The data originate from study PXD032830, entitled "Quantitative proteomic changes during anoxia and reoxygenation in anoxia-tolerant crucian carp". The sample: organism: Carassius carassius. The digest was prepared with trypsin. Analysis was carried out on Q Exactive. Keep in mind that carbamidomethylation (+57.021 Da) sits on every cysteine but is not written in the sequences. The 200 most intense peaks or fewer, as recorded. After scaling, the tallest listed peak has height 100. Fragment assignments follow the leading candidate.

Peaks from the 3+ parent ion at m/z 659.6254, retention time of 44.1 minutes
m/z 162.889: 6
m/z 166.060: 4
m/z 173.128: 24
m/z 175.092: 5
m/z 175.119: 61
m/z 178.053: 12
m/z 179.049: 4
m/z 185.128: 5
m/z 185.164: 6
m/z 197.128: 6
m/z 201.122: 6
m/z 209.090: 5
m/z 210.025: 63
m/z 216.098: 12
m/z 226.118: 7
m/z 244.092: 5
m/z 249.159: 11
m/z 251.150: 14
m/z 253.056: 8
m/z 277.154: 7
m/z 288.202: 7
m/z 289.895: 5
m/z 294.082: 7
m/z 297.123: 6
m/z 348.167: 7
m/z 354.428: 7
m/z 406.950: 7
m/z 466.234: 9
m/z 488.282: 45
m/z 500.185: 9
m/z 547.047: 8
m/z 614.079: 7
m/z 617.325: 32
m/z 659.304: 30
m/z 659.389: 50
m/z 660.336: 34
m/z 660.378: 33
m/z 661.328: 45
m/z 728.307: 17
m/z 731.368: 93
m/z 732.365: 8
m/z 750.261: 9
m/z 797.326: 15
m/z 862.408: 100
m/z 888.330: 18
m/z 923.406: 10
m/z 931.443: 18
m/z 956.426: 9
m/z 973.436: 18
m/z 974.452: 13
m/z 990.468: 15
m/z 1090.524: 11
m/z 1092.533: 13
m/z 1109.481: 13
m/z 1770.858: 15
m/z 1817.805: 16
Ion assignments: 175.119 = y1; 185.128 = internal AL; 216.098 = b2; 244.092 = internal NE; 251.150 = internal HL; 488.282 = y4; 617.325 = y5; 728.307 = b6; 731.368 = y6; 732.365 = y6 isotope; 862.408 = y7; 888.330 = b7; 923.406 = b8-CH4SO; 973.436 = y8-NH3; 990.468 = y8
Proposed peptide: SQM(ox)HLDCVQMNEALER
Certainty: 0.98
Modifications: oxidation on M3
Chemical formula: C78H129N25O29S3
Theoretical neutral mass: 1975.8550 Da
Share of listed intensity explained: 44%
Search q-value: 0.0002
Neutral mass: 1975.854 Da
Residues whose order the peaks leave open: S1-Q2, M3-D6, A13-E15